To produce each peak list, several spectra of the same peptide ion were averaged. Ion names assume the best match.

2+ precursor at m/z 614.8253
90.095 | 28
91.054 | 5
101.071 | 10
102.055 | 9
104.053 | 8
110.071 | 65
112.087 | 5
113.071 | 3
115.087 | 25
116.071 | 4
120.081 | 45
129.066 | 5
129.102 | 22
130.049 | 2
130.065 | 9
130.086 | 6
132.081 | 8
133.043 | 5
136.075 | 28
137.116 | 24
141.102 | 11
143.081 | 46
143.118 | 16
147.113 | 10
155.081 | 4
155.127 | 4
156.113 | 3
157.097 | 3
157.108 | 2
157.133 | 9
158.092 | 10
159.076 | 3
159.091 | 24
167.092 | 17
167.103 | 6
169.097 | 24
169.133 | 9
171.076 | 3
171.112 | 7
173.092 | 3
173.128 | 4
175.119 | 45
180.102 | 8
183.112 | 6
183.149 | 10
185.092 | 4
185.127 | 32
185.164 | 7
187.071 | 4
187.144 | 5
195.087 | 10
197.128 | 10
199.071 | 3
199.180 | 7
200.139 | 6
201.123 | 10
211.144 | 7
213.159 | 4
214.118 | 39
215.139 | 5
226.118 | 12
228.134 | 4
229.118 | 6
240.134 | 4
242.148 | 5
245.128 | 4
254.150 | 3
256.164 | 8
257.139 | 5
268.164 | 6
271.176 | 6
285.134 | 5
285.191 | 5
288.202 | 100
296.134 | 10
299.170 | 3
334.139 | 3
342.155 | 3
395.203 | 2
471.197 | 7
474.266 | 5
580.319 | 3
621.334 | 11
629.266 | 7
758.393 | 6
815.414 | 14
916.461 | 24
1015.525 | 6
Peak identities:
175.119,y1
288.202,y2
474.266,y4
621.334,y5
758.393,y6
815.414,y7
916.461,y8
1015.525,y9
143.081,b2
214.118,b3
157.108,y1-H2O
158.092,y1-NH3
271.176,y2-NH3
115.087,a2
143.118,int AV-CO
159.076,int TG
167.092,int GH-CO
171.112,int AV
173.128,int VT-CO
183.112,int VT-H2O
187.071,int AD
195.087,int GH
201.123,int VT
229.118,int DI
242.148,int AAV
257.139,int HF-CO
285.134,int HF
296.134,int TGH
334.139,int FAD
342.155,int GHF
395.203,int VTGH
471.197,int HFAD
110.071,Imm-H
112.087,Imm-R-NH3
120.081,Imm-F
Top hit: AAAVTGHFADIR (prob. 99%)
Organism: Escherichia coli

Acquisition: Taxon: Escherichia coli. Fragmentation type: HCD.